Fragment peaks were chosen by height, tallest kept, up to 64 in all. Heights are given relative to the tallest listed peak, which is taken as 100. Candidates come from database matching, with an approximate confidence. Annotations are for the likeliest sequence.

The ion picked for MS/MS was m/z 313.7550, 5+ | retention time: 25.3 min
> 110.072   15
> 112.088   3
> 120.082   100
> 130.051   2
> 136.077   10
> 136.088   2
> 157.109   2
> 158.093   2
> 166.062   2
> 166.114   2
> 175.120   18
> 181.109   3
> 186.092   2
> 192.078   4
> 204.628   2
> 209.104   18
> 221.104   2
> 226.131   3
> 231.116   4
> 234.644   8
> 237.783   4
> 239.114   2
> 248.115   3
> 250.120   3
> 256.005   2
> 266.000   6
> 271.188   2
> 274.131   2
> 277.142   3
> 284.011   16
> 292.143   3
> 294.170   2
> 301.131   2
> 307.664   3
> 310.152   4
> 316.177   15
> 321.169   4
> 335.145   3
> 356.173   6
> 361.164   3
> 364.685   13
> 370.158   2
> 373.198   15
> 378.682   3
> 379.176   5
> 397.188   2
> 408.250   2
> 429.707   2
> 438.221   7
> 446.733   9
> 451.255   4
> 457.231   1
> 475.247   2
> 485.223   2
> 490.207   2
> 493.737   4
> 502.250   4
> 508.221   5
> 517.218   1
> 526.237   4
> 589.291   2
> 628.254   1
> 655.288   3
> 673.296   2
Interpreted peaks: {"175.120": "y1 +R", "166.114": "y2++ +R", "234.644": "y3++ +H", "316.177": "y4++ +Y", "373.198": "y5++ +N", "446.733": "y6++ +F", "356.173": "b3 +FAH", "673.296": "b6 +TSE", "157.109": "y1-H2O", "158.093": "y1-NH3", "451.255": "y3-NH3", "226.131": "y3-NH3++", "307.664": "y4-NH3++", "364.685": "y5-NH3++", "438.221": "y6-NH3++", "502.250": "y7-H2O++", "655.288": "b6-H2O", "310.152": "parent-H2O^5", "181.109": "internal AH-CO", "209.104": "internal AH", "221.104": "internal HT-H2O", "239.114": "internal HT", "294.170": "internal HR", "301.131": "internal YH", "397.188": "internal AHTS", "457.231": "internal YHR", "110.072": "Imm-H", "112.088": "Imm-R-NH3", "120.082": "Imm-F", "136.077": "Imm-Y"}
Proposed peptide: FAHTSEFNYHRR, probability 0.99
Mods: none
Chemical formula: C70H97N23O19
Theoretical neutral mass: 1563.7331 Da
Error: +3.5 ppm
Matched intensity: 72%
Bond coverage: 7 of 11
Source protein: Zinc finger and BTB domain-containing protein 39 (ZBTB39, O15060)
Protein positions: 614-625
Protein's organism: Homo sapiens
Observed mass: 1563.739 Da
Stretches of unproven order: F1-H3, T4-E6

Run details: Biological source: Homo sapiens. Digestion was done with trypsin. Fragmentation used: HCD.